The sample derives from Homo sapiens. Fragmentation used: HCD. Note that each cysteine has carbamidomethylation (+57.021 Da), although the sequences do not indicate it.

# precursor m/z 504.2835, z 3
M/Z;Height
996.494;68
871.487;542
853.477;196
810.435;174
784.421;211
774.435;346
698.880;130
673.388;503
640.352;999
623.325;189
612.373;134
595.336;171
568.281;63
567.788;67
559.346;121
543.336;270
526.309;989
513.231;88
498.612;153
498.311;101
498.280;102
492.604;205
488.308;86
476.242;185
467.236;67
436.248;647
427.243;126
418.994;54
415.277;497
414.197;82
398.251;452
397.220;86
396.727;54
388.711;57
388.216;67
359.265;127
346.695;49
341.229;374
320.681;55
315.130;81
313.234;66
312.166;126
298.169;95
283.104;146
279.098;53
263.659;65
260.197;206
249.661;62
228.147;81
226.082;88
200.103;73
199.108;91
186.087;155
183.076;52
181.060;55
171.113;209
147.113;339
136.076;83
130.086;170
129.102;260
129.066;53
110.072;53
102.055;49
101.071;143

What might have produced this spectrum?
RALGQNPTNAEVLK (99%)

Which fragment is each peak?
101.071 -> imm Q, 102.055 -> imm E, 129.102 -> y1-18, 130.086 -> y1-17, 147.113 -> y1, 171.113 -> internal LG, 186.087 -> internal GQ, 199.108 -> internal PT, 228.147 -> b2, 260.197 -> y2, 263.659 -> b5^2+, 312.166 -> b6-17^2+, 313.234 -> a3, 315.130 -> internal NAE, 320.681 -> b6^2+, 341.229 -> b3, 359.265 -> y3, 398.251 -> b4, 414.197 -> internal NAEV, 427.243 -> y8-18^2+, 436.248 -> y8^2+, 488.308 -> y4, 498.280 -> prec-18^3+, 498.311 -> a5, 498.612 -> prec-17^3+, 513.231 -> internal PTNAE, 526.309 -> b5, 559.346 -> y5, 567.788 -> b11-18^2+, 568.281 -> b11-17^2+, 623.325 -> b6-17, 640.352 -> b6, 673.388 -> y6, 774.435 -> y7, 853.477 -> y8-18, 871.487 -> y8